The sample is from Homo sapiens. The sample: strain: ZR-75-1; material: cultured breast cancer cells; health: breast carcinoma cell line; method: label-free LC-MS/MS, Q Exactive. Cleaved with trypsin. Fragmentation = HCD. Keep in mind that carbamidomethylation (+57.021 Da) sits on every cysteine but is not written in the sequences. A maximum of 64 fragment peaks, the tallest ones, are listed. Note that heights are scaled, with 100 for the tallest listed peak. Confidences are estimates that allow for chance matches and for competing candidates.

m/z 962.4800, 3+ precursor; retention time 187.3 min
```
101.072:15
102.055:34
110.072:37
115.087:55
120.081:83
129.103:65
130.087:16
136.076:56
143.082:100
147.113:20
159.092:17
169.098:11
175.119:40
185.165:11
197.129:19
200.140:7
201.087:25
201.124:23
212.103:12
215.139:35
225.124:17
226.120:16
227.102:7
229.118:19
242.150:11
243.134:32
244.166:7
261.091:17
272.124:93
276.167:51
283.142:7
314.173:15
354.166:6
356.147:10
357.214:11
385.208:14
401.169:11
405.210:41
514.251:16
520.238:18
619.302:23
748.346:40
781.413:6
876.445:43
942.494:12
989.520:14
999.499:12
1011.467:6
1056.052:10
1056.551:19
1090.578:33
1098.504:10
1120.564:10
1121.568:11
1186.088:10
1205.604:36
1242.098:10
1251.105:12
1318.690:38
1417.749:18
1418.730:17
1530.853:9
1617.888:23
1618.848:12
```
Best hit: AAELEMELNEHSLVIDTLKEVDETR picked at isotope +1 [0.85]; something unlisted [0.15]
Elemental formula: C122H202N32O46S | Calculated monoisotopic mass: 2883.4172 Da | Intensity explained: 70% | Source protein: Prefoldin subunit 2 (PFDN2, Q9UHV9) | Observed mass: 2884.418 Da (M+1 peak) | Order not shown by the fragments: E10-H11
Fragment annotation: 102.055 [imm E] | 110.072 [imm H] | 115.087 [a2] | 143.082 [b2] | 175.119 [y1] | 197.129 [TL-H2O internal] | 201.087 [AE internal] | 201.124 [SL internal] | 215.139 [TL internal] | 225.124 [EL-H2O internal] | 229.118 [ID internal] | 243.134 [EL internal] | 261.091 [EM internal] | 272.124 [b3] | 276.167 [y2] | 314.173 [AEL internal] | 357.214 [a4] | 385.208 [b4] | 405.210 [y3] | 514.251 [b5] | 520.238 [y4] | 619.302 [y5] | 748.346 [y6] | 876.445 [y7] | 942.494 [y16^2] | 989.520 [y8] | 999.499 [y17^2] | 1056.052 [y18^2] | 1056.551 [y18^2+i] | 1090.578 [y9] | 1120.564 [y19^2] | 1186.088 [y20^2] | 1205.604 [y10] | 1242.098 [y21-NH3^2] | 1318.690 [y11] | 1417.749 [y12] | 1530.853 [y13] | 1617.888 [y14]